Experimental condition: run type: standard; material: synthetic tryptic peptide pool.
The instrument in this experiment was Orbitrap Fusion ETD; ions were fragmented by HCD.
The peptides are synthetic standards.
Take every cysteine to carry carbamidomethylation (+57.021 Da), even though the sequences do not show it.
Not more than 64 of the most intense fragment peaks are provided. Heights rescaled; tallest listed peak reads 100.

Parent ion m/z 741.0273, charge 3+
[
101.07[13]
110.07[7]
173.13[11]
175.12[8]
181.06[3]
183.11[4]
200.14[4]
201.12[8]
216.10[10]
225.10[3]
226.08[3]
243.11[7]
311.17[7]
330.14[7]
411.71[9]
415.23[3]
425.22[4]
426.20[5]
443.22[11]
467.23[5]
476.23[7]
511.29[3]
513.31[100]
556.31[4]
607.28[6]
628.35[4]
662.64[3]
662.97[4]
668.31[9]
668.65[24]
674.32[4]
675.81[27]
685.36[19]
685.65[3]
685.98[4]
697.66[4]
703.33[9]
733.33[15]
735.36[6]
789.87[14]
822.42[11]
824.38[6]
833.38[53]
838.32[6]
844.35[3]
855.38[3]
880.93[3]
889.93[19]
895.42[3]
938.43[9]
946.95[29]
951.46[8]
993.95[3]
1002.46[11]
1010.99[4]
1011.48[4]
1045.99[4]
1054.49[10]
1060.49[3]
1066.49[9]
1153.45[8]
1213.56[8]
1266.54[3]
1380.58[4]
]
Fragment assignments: 101.07 [imm Q], 110.07 [imm H], 173.13 [a2], 175.12 [y1], 183.11 [b2-H2O], 201.12 [b2], 216.10 [internal SQ], 243.11 [internal QN], 311.17 [b3-H2O], 330.14 [internal SQN], 411.71 [y7(2+)], 415.23 [a4], 425.22 [b4-H2O], 426.20 [b4-NH3], 443.22 [b4], 467.23 [y8-H2O(2+)], 476.23 [y8(2+)], 513.31 [y4], 556.31 [b5], 607.28 [y10(2+)], 674.32 [y17(3+)], 675.81 [y11(2+)], 685.36 [y6], 703.33 [y18(3+)], 733.33 [y12(2+)], 735.36 [prec-NH3(3+)], 789.87 [y13(2+)], 822.42 [y7], 824.38 [y14-H2O(2+)], 833.38 [y14(2+)], 880.93 [y15-H2O(2+)], 889.93 [y15(2+)], 938.43 [y16-NH3(2+)], 946.95 [y16(2+)], 951.46 [y8], 1002.46 [y17-NH3(2+)], 1045.99 [y18-NH3(2+)], 1054.49 [y18(2+)], 1066.49 [y9], 1213.56 [y10]
Call: LSQNLSLDHFDEHGDPLQR [secure]
Mods: none
Molecular formula: C95H145N29O33
Calculated mass: 2220.0560 Da
Matched intensity: 81%
Backbone bonds with an ion: 15 of 18
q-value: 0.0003
Observed mass: 2220.060 Da
Residues whose order the peaks leave open: G14-D15, P16-Q18